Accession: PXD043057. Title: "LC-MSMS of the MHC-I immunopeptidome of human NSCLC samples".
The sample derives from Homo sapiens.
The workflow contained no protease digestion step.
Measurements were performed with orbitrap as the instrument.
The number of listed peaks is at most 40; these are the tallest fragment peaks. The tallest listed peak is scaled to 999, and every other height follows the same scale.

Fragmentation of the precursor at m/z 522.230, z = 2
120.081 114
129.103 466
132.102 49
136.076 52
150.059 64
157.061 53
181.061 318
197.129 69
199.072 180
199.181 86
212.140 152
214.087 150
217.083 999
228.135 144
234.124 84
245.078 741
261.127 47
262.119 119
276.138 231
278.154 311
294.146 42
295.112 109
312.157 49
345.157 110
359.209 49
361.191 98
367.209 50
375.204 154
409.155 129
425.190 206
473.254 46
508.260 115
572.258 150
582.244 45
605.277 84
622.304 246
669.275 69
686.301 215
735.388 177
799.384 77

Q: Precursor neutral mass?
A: Applying (m/z − 1.00728) × 2 yields 1042.445 Da.

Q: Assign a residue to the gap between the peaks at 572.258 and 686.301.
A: Gap 114.043: asparagine (N), residue mass 114.043.

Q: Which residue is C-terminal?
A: The residue is methionine (M).

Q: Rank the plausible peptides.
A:
1. DEINFM(+15.99)KM - fairly confident, 95%

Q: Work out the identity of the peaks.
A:
imm(F): 120.081
y1: 150.059
a2: 217.083
internal-IN: 228.135
internal-NF-CO: 234.124
b2: 245.078
y2-NH3: 261.127
internal-NF: 262.119
internal-M(+15.99)K: 276.138
y2: 278.154
internal-FM(+15.99): 295.112
y3-CH4SO: 361.191
internal-INF: 375.204
internal-NFM(+15.99): 409.155
y3: 425.190
y4-CH4SO: 508.260
y4: 572.258
y5-CH4SO: 622.304
y5-NH3: 669.275
y5: 686.301
y6-CH4SO: 735.388
y6: 799.384

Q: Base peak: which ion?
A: At m/z 217.083: a2, corresponding to the first 2 residues (DE), charge 1+, minus CO.

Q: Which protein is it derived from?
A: Keratin, type II cytoskeletal 5 (KRT5, P13647), residues 298 to 305.

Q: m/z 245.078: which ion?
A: The peak at m/z 245.078 is assigned to b2, which represents the first 2 residues (DE), charge 1+.